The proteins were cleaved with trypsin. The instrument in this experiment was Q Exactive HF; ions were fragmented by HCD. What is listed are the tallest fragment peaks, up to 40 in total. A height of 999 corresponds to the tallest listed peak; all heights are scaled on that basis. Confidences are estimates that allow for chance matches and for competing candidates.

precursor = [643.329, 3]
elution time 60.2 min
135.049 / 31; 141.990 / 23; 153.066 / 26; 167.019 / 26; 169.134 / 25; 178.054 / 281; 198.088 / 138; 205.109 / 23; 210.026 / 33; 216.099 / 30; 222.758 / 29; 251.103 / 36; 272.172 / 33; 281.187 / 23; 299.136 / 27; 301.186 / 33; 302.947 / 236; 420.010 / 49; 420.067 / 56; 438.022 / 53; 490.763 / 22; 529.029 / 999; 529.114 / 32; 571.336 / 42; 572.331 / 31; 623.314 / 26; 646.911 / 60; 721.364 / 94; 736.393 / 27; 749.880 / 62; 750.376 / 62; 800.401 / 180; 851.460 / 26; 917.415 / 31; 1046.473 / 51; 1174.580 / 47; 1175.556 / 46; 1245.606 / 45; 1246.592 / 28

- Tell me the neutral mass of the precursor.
  The calculation (m/z − 1.00728) × 3 returns 1926.965 Da.

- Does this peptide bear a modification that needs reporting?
  Yes, the peptide carries carbamidomethylation on C12.

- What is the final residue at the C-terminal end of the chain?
  The residue is arginine (R).

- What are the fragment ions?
  800.40 = y14(2+); 198.09 = b3-H2O; 721.36 = y12(2+); 750.38 = y13(2+) M+1; 749.88 = y13(2+); 1046.47 = y8; 1174.58 = y9; 1245.61 = y10; 571.34 = y4; 272.17 = y2; 216.10 = b3; 736.39 = b9-H2O; 623.31 = y10(2+)

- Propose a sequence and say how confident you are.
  {"GSAITGPVAKEC[+57.0215]ADLWPR": 0.99}

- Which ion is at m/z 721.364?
  The signal at m/z 721.364 corresponds to y12(2+), namely the last 12 residues (PVAKECADLWPR), charge 2+.

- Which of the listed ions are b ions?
  b3.

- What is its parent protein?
  Large ribosomal subunit protein uL14 (RPL23, P62829), residues 114 to 131.

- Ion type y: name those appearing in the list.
  y2, y4, y8, y9, y10, y12, y13 and y14.